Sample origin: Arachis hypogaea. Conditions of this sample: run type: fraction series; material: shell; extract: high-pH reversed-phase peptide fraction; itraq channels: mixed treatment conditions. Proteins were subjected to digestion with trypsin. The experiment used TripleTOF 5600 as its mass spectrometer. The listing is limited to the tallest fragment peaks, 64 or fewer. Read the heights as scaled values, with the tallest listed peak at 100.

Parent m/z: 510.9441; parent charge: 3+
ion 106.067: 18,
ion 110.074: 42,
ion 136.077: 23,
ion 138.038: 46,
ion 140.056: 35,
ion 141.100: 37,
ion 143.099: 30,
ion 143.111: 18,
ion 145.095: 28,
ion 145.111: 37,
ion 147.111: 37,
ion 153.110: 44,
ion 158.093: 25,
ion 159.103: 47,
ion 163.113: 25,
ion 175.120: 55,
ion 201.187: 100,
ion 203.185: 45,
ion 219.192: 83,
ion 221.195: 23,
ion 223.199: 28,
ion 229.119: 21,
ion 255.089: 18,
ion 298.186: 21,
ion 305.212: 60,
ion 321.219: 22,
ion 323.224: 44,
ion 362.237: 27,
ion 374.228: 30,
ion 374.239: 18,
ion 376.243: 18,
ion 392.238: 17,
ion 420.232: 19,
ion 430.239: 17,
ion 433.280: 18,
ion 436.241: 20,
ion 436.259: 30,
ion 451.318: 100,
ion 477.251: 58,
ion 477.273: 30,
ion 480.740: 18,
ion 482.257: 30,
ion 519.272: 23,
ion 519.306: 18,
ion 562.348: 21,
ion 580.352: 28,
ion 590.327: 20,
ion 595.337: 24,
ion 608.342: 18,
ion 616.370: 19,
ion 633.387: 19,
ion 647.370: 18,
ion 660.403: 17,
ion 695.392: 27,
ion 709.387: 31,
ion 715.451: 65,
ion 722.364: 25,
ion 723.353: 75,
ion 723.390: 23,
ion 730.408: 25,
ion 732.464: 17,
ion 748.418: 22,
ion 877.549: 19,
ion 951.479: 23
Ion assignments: 305.212 is whole tag, 436.259 is b1, 451.318 is y1, 562.348 is y2-H2O, 580.352 is y2, 590.327 is b3-H2O, 608.342 is b3, 695.392 is y3, 723.353 is b4, 951.479 is b6
Proposed peptide: [iTRAQ8plex]-MTADIDEK[iTRAQ8plex]
Certainty: high, 98%
Formula: C51[13C]14H111N15[15N]2O22S; Theoretical neutral mass: 1529.8221 Da; Error: -7.6 ppm; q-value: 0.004; Stretches of unproven order: T2-A3